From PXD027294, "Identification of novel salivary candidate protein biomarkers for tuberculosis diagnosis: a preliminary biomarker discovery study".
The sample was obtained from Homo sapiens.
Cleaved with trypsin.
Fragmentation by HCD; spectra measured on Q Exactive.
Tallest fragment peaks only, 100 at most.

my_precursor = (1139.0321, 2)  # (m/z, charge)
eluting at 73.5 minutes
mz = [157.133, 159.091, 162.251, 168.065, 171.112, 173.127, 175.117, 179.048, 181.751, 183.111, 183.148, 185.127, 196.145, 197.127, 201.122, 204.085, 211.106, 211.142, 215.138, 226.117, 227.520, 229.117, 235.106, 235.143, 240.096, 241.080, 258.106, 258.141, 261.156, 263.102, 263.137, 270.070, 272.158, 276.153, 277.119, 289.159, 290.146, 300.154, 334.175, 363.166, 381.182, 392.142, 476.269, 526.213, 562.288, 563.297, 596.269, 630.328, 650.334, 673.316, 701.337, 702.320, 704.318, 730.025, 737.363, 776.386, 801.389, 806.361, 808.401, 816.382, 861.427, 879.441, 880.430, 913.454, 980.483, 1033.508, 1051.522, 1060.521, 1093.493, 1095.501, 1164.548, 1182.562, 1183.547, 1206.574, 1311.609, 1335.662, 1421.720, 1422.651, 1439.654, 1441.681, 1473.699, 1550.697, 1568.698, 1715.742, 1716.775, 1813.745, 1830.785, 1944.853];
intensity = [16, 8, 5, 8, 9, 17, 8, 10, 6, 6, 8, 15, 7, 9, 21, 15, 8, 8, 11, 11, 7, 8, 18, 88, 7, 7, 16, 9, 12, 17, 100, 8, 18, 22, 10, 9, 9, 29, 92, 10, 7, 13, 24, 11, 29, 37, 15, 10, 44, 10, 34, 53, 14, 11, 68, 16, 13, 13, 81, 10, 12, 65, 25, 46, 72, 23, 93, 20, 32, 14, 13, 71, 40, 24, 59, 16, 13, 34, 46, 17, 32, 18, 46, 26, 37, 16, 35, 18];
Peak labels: 157.133 (internal-AL-CO), 171.112 (internal-VA), 173.127 (internal-SL-CO), 183.111 (internal-SL-H2O), 185.127 (internal-AL), 201.122 (internal-SL), 229.117 (internal-LD), 235.106 (internal-DF-CO), 235.143 (a2), 240.096 (internal-EQ-H2O), 258.106 (internal-EQ), 258.141 (y2-H2O), 263.102 (internal-DF), 263.137 (b2), 276.153 (y2), 277.119 (internal-FE), 300.154 (internal-ALD), 334.175 (b3), 392.142 (internal-DFE), 476.269 (y4), 562.288 (b5), 563.297 (y5), 650.334 (y6), 737.363 (y7), 808.401 (y8), 861.427 (y9-H2O), 879.441 (y9), 980.483 (y10), 1033.508 (y11-H2O), 1051.522 (y11), 1095.501 (b9), 1164.548 (y12-H2O), 1182.562 (y12), 1311.609 (y13), 1422.651 (y14-NH3), 1439.654 (y14), 1550.697 (y15-H2O), 1568.698 (y15), 1813.745 (y17-NH3), 1830.785 (y17)
Proposed peptide: YVALDFEQEMATAASSSSLEK (0.99)
Mods: none; Theoretical neutral mass: 2276.0518 Da; Backbone bonds with an ion: 17 of 20; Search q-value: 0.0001; Neutral mass: 2276.050 Da; Specificity: one end was not made by the enzyme